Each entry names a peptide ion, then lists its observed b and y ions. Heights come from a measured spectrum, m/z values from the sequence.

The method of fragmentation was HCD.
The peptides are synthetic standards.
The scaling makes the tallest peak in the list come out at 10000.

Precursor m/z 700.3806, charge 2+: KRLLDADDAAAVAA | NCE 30
BEGIN PEAKS
161.0921 | 1300 (y2)
260.1605 | 400 (y3)
398.2874 | 100 (b3)
464.2484 | 600 (b8^2+)
499.7669 | 3799 (b9^2+)
511.3715 | 300 (b4)
535.2855 | 7900 (b10^2+)
570.8040 | 10000 (b11^2+)
620.3383 | 3799 (b12^2+)
626.3984 | 800 (b5)
655.8568 | 1200 (b13^2+)
697.4355 | 700 (b6)
812.4625 | 600 (b7)
927.4894 | 900 (b8)
998.5266 | 900 (b9)
1069.5636 | 1300 (b10)
1140.6007 | 3601 (b11)
1239.6692 | 600 (b12)
END PEAKS

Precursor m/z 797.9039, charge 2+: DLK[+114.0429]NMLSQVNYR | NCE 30
BEGIN PEAKS
175.1190 | 1400 (y1)
229.1183 | 200 (b2)
338.1823 | 1200 (y2)
452.2252 | 3501 (y3)
471.2562 | 5898 (b3)
551.2936 | 2100 (y4)
585.2991 | 700 (b4)
629.3165 | 200 (b10^2+)
679.3522 | 2300 (y5)
683.8484 | 3401 (y10^2+)
716.3396 | 1400 (b5)
740.3904 | 600 (y11^2+)
766.3842 | 9800 (y6)
829.4236 | 1100 (b6)
879.4683 | 7700 (y7)
916.4557 | 300 (b7)
1010.5088 | 4900 (y8)
1044.5143 | 300 (b8)
1124.5518 | 10000 (y9)
1143.5826 | 200 (b9)
1366.6896 | 500 (y10)
END PEAKS

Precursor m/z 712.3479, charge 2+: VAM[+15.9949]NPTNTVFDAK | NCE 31
BEGIN PEAKS
147.1128 | 2900 (y1)
171.1128 | 2100 (b2)
218.1499 | 2400 (y2)
318.1482 | 2600 (b3)
333.1768 | 1700 (y3)
432.1911 | 1500 (b4)
480.2453 | 2600 (y4)
496.7560 | 1300 (y9^2+)
553.7775 | 500 (y10^2+)
579.3137 | 1100 (y5)
627.2952 | 1300 (y11^2+)
630.2916 | 200 (b6)
662.8137 | 600 (y12^2+)
680.3614 | 2400 (y6)
794.4043 | 1300 (y7)
845.3822 | 300 (b8)
895.4520 | 1300 (y8)
992.5048 | 10000 (y9)
1106.5476 | 4099 (y10)
1253.5830 | 500 (y11)
1277.5830 | 1100 (b12)
END PEAKS